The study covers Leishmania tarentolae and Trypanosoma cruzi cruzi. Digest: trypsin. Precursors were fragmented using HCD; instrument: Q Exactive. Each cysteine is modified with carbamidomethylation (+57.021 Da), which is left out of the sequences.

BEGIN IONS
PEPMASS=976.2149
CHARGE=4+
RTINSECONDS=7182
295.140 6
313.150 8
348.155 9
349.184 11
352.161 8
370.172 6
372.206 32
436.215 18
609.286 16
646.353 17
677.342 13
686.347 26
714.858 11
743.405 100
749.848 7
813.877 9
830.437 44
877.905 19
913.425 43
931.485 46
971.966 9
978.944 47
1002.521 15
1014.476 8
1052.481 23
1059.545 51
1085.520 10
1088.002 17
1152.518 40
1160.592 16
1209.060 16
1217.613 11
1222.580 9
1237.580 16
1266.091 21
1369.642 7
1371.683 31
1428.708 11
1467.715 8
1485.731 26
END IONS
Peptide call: RAAAMGAQQEAHFEQQAMFAELGGPGGTGATSPPLSSSR 99%
Modified residues: none
Elemental formula: C164H257N51O56S2
Calculated monoisotopic mass: 3900.8272 Da
Species: Leishmania tarentolae
Observed mass: 3900.830 Da
Peak annotations:
PGGT internal	313.150
FAE internal	348.155
y3	349.184
PGGTG internal	370.172
y7++	372.206
y4	436.215
b17+++	609.286
y6	646.353
y15-H2O++	677.342
y15++	686.347
y16++	714.858
y7	743.405
b14++	749.848
b15++	813.877
y8	830.437
b16++	877.905
b17++	913.425
y9	931.485
parent-NH3++++	971.966
b18++	978.944
y10	1002.521
b10	1014.476
b19++	1052.481
y11	1059.545
b11	1085.520
b20++	1088.002
b21++	1152.518
y12	1160.592
b22++	1209.060
y13	1217.613
b12	1222.580
b23++	1237.580
b24++	1266.091
b13	1369.642
y15	1371.683
y16	1428.708
y17-H2O	1467.715
y17	1485.731